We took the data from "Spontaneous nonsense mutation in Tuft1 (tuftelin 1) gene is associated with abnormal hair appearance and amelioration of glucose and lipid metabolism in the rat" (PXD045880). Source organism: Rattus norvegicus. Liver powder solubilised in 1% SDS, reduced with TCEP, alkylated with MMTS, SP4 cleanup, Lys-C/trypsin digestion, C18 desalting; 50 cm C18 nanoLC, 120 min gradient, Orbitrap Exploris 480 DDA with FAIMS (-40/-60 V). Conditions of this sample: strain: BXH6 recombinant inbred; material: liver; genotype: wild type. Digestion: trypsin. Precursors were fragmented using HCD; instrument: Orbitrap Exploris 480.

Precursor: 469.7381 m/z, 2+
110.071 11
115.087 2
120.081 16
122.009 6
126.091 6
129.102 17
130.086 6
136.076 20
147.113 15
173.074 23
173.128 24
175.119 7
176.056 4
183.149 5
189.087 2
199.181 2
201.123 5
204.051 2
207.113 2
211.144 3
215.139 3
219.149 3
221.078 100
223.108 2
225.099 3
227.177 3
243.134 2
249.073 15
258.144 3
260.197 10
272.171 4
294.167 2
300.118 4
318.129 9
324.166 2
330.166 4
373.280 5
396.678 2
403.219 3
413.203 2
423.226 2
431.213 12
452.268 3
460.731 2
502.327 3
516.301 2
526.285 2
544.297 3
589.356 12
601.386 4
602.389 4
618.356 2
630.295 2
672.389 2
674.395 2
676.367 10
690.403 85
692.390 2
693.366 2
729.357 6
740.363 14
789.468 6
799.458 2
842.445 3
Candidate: C(mmts)VTSELLK - 99%
Modified residues: methylthio (MMTS) blocking on C1 | Calculated mass: 937.4613 Da | Error: +0.4 ppm | Cleavages seen: 7 of 7 | Source protein: Eukaryotic translation initiation factor 3 subunit G (Eif3g, Q5RK09) | Residues: 25-32 | Protein's organism: Rattus norvegicus | Observed mass: 937.462 Da | Stretches of unproven order: none
Annotated peaks:
221.078  a2
690.403  y6
173.128  VT-CO internal
129.102  y1-H2O
249.073  b2
147.113  y1
589.356  y5
431.213  TSEL internal
260.197  y2
318.129  TSE internal
130.086  y1-NH3
122.009  a1
789.468  y7
373.280  y3
201.123  VT internal
300.118  TSE-H2O internal
330.166  SEL internal
502.327  y4
227.177  LL internal
215.139  EL-CO internal
199.181  LL-CO internal
672.389  y6-H2O
189.087  TS internal
460.731  prec-H2O++
243.134  EL internal